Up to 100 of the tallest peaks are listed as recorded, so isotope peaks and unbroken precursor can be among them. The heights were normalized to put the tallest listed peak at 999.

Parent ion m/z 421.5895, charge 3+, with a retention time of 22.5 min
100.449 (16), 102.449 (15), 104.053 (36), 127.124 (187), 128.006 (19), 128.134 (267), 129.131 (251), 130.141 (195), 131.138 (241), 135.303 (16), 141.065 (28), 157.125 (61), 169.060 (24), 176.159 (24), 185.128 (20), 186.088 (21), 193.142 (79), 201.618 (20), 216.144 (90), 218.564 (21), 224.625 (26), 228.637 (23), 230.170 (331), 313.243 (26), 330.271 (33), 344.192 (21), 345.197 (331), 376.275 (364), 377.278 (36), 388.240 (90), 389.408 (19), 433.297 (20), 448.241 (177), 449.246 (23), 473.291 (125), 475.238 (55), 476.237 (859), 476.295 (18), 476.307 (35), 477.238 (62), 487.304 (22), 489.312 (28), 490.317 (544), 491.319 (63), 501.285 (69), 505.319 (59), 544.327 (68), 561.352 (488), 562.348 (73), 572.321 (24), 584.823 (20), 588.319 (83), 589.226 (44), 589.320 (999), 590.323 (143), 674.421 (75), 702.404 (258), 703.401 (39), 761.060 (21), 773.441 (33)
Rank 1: (+229.16)-DMLLANK(+229.16) - 99%
Modifications: a TMT 6/10/11-plex tag on the N-terminus and a TMT 6/10/11-plex tag on K7; Formula: C50[13C]8H101N11[15N]2O15S; Matched intensity: 83%; Bond coverage: 6 of 6
Marked peaks:
- Imm-M, 104.053
- tag reporter, 127.124
- tag reporter, 128.134
- tag reporter, 129.131
- tag reporter, 130.141
- tag reporter, 131.138
- int(LA), 185.128
- int(AN), 186.088
- whole tag, 230.170
- b1, 345.197
- y1, 376.275
- y1 M+1, 377.278
- a2, 448.241
- a2 M+1, 449.246
- y2-NH3, 473.291
- b2, 476.237
- b2 M+1, 477.238
- y2, 490.317
- y2 M+1, 491.319
- y3-NH3, 544.327
- y3, 561.352
- b3, 589.320
- b3 M+1, 590.323
- b4, 702.404
- b4 M+1, 703.401
- b5, 773.441

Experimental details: The sample under study is from Gallus gallus. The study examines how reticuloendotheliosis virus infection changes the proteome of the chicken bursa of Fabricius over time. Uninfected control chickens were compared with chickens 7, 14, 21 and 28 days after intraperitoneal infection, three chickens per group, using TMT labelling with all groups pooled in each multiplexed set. Experimental condition: strain: specific-pathogen-free chicken; material: bursa of Fabricius; fraction: 5. The sample was digested using trypsin. Fragmentation was carried out by HCD, with Q Exactive Plus as the instrument.